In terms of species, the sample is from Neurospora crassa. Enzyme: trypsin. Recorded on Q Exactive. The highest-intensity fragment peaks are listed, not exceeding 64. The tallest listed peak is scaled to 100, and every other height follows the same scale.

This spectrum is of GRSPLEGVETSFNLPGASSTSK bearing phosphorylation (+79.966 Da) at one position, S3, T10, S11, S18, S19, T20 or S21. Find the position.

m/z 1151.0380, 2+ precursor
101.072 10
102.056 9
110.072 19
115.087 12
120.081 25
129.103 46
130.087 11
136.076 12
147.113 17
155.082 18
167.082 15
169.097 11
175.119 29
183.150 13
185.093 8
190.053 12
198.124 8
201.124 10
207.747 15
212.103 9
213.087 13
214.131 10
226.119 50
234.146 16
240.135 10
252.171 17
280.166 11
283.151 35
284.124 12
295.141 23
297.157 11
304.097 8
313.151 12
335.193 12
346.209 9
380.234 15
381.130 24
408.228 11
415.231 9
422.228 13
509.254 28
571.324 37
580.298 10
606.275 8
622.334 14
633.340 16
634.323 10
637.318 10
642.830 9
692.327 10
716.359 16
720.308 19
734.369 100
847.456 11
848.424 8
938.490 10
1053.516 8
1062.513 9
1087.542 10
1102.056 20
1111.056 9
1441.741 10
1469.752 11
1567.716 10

Checked against b3 at 381.130 and b6 at 720.308: S3 fits, no fit for T10. Placement on S3 fits b3 at 381.130 and b6 at 720.308; placement on S11 does not. b3 at 381.130, y5 at 509.254 and y8 at 734.369 can be explained by S3 but not by S18. The modification sits at S3, so the peptide is GRS[+79.9663]PLEGVETSFNLPGASSTSK.

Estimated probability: 99%
Ion assignments: 102.056 immonium E, 120.081 immonium F, 129.103 y1-H2O, 130.087 y1-NH3, 147.113 y1, 155.082 PG internal, 214.131 b2, 226.119 PGA internal, 234.146 y2, 283.151 b3-H3PO4, 313.151 PGAS internal, 335.193 y3, 381.130 b3, 422.228 y4, 509.254 y5, 580.298 y6, 622.334 b6-H3PO4, 637.318 y7, 716.359 y8-H2O, 720.308 b6, 734.369 y8, 847.456 y9, 1102.056 precursor-H3PO4 2+, 1469.752 b14-H3PO4, 1567.716 b14